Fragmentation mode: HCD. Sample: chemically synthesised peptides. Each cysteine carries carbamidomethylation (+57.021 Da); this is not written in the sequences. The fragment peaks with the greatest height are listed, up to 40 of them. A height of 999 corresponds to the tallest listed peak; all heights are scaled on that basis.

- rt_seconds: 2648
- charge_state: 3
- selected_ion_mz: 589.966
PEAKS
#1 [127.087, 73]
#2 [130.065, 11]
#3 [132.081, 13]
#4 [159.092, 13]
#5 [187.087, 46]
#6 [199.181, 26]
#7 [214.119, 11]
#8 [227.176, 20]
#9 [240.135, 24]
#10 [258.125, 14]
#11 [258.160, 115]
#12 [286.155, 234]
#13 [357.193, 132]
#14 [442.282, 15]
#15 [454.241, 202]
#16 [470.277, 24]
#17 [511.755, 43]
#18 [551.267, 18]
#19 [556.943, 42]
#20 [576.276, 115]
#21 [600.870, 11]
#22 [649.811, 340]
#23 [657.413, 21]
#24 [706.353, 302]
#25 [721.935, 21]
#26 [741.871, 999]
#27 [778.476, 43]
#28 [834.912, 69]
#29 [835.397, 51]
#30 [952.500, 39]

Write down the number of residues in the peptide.
Length: 15 residues.

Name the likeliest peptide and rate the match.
{"VWALFEDPYSSRAAR": "99%"}

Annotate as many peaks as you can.
159.092 (immonium W), 258.125 (int(WA)), 258.160 (a2), 286.155 (b2), 357.193 (b3), 442.282 (a4), 454.241 (y8++), 470.277 (b4), 511.755 (y9++), 556.943 (y14+++), 576.276 (y10++), 649.811 (y11++), 706.353 (y12++), 741.871 (y13++), 834.912 (y14++)